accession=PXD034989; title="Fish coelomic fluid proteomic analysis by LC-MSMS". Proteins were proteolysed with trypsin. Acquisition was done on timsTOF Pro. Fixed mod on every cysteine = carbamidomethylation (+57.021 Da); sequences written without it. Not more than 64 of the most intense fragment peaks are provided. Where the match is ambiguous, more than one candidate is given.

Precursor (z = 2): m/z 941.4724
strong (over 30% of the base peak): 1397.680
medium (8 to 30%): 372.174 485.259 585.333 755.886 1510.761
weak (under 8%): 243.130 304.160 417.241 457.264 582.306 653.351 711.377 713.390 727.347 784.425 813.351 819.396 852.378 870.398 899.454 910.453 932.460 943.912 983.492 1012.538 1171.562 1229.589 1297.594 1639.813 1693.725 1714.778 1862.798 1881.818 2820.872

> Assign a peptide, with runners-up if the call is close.
IEELPAGCLDAQPALER [high]

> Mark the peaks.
{"y13": 1397.680, "y5": 585.333, "y14": 1510.761, "b3": 372.174, "b4": 485.259, "y14++": 755.886, "a4": 457.264, "y7": 784.425, "y11": 1229.589, "y8": 899.454, "y6": 713.390, "y15": 1639.813, "prec-H2O++": 932.460, "y9": 1012.538, "y2": 304.160, "b6": 653.351, "b12": 1297.594, "b2": 243.130, "b8": 870.398, "b5": 582.306, "b9": 983.492, "y3": 417.241, "b8-H2O": 852.378}

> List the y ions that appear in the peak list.
y2, y3, y5, y6, y7, y8, y9, y11, y13, y14 and y15.

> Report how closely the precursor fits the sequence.
Error 0.0 ppm vs. calculated m/z 941.4724.